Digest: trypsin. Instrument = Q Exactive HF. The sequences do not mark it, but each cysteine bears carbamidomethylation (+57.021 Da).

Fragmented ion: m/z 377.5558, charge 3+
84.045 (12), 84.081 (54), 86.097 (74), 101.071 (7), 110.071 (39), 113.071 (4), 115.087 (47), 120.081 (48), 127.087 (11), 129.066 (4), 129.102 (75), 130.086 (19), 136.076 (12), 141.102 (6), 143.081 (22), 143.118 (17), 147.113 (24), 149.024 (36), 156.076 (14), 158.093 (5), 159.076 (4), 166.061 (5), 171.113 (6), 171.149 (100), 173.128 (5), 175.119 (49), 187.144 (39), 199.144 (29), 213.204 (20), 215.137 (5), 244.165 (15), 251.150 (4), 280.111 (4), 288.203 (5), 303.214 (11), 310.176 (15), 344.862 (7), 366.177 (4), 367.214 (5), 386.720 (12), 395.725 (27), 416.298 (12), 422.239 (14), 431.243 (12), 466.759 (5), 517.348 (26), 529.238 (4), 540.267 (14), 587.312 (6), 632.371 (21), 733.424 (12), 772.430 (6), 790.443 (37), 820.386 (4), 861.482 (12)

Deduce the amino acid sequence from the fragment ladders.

The precursor's neutral mass is 1129.646 Da, given m/z 377.5558 and charge 3+.

Start at 19.018 (water plus a proton) and follow the y series from the C-terminus:
y1 175.119: +156.101 = R
y2 303.214: +128.095 = K
y3 416.298: +113.084 = L/I
y4 517.348: +101.050 = T
y5 632.371: +115.023 = D
y6 733.424: +101.053 = T
y7 790.443: +57.019 = G
y8 861.482: +71.039 = A
How far from the last y ion to MH+? 269.17 = a gap that could be L/I + R

Together the steps give {269.17}AGTDTLKR, with each open stretch written as its mass. Mass does not tell L from I, so L stands for either.

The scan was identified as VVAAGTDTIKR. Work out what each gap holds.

269.17 Da is VVA, whose residues add up to 269.174.
The whole peptide comes to 1129.646 Da, against 1129.646 measured.

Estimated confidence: confident
Interpreted peaks: 84.081 immonium K-NH3; 86.097 immonium L/I; 101.071 int. AG-CO; 115.087 int. AA-CO; 129.066 int. AG; 143.081 int. AA; 143.118 int. VA-CO; 158.093 y1-NH3; 159.076 int. GT; 171.113 int. VA; 171.149 a2; 175.119 y1; 187.144 int. TI-CO; 199.144 b2; 215.137 int. TI; 303.214 y2; 367.214 y6²⁺; 386.720 y7-H2O²⁺; 395.725 y7²⁺; 416.298 y3; 422.239 y8-H2O²⁺; 431.243 y8²⁺; 466.759 y9²⁺; 517.348 y4; 632.371 y5; 733.424 y6; 772.430 y7-H2O; 790.443 y7; 861.482 y8